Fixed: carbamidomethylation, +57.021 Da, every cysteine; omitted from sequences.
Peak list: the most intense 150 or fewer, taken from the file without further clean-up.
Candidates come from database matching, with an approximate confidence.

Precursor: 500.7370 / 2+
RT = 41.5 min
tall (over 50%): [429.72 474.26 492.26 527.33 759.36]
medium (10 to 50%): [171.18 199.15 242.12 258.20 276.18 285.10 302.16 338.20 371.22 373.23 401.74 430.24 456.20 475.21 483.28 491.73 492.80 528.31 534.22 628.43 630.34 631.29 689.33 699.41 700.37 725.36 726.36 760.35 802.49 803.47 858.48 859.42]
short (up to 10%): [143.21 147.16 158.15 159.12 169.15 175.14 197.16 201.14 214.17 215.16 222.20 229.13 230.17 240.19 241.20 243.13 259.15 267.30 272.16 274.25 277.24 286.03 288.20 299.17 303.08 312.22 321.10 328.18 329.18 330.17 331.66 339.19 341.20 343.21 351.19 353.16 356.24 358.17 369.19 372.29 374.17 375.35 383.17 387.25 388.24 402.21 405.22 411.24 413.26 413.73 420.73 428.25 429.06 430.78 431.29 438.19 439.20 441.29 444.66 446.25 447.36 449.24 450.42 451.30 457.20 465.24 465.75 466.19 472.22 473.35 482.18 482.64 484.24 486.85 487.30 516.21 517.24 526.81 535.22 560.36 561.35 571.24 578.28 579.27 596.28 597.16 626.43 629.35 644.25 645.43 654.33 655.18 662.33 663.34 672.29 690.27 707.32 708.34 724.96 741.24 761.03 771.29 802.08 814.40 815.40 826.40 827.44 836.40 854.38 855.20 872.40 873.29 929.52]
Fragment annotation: y1 (175.14), y2 (338.20), y4 (630.34), y5 (759.36), y6 (858.48), y6^2 (429.72), b3 (242.12), b4 (371.22), b7 (826.40), y3-H2O (483.28), b5-H2O (482.18), b6-H2O (645.43), a3 (214.17), prec-H2O^2 (491.73), b4 13C (372.29), y3-H2O 13C (484.24), y4 13C (631.29), y5 13C (760.35), b7 13C (827.44), y6 13C (859.42)
Likeliest peptide: AAVEEYYR (confidence 0.98)
Modifications: none
Formula: C45H65N11O15
Calculated monoisotopic mass: 999.4662 Da
Mass error: -6.7 ppm
Matched intensity: 27%
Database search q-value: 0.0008
From protein: Assimilatory sulfite reductase (ferredoxin) (AB1Y20_008650, A0AB34IV53)
Location: 259-266
Taxon: Prymnesium parvum
Measured neutral mass: 999.459 Da
Order not fixed by the main ion series: E5-Y6

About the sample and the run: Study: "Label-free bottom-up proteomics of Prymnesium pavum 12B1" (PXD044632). The origin of the sample is Prymnesium parvum. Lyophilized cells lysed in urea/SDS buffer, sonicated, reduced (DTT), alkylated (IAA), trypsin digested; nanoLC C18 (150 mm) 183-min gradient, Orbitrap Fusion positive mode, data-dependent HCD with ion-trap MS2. Recorded for this sample: strain: 12B1; material: lyophilized cell pellet; extract: tryptic peptides (urea/SDS lysate). Proteins were digested with trypsin. Recorded with CID fragmentation (instrument: Orbitrap Fusion). Fragment tolerance: 0.5 m/z.